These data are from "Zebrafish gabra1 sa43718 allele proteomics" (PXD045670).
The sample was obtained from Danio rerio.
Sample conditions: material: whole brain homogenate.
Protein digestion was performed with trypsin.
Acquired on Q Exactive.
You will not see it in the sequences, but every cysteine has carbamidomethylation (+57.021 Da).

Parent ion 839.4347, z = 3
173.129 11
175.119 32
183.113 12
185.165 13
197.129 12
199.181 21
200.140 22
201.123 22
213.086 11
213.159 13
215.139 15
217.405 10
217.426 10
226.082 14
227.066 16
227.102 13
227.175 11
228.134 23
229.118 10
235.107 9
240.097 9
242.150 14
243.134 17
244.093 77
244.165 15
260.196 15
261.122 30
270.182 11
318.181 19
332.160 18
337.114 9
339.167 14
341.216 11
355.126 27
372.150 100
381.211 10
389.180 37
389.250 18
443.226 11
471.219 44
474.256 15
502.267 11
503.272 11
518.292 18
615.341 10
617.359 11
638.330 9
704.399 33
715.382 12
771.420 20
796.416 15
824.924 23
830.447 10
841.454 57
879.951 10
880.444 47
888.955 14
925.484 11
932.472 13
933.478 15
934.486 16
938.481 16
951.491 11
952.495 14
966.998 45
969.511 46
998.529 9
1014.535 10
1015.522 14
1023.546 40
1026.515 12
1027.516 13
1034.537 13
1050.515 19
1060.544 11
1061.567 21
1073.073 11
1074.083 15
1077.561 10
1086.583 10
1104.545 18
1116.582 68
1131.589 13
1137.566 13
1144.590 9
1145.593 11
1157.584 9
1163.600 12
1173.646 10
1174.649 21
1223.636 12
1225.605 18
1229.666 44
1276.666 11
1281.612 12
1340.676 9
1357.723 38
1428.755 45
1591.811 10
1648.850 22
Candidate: DQQVLGVQGYAQLFQHSVETLR - 99%
Mods: none; Chemical formula: C111H174N32O35; Theoretical neutral mass: 2515.2819 Da; Mass error: +0.1 ppm; Intensity explained: 61%; Bond coverage: 19 of 21; Taxon: Danio rerio; Measured neutral mass: 2515.282 Da
Fragment annotation: 175.12: y1+ | 185.17: int. VL-CO | 197.13: int. TL-H2O | 200.14: int. QV-CO | 201.12: int. VE-CO | 213.16: int. VL | 215.14: int. TL | 226.08: b2-H2O+ | 227.07: b2-NH3+ | 228.13: int. QV | 229.12: int. VE | 235.11: int. YA | 242.15: int. QL | 244.09: b2+ | 270.18: int. VLG | 341.22: int. QVL | 355.13: b3-NH3+ | 372.15: b3+ | 389.25: y3+ | 443.23: a4+ | 471.22: b4+ | 518.29: y4+ | 615.34: y10++ | 617.36: y5+ | 704.40: y6+ | 796.42: y13++ | 824.92: y14++ | 841.45: y7+ | 879.95: y15-H2O++ | 880.44: y15-NH3++ | 888.96: y15++ | 925.48: b9+ | 938.48: y16++ | 951.49: y8-H2O+ | 952.50: y8-NH3+ | 967.00: y17++ | 969.51: y8+ | 1014.54: y18-H2O++ | 1023.55: y18++ | 1073.07: y19++ | 1116.58: y9+ | 1229.67: y10+ | 1357.72: y11+ | 1428.76: y12+ | 1591.81: y13+ | 1648.85: y14+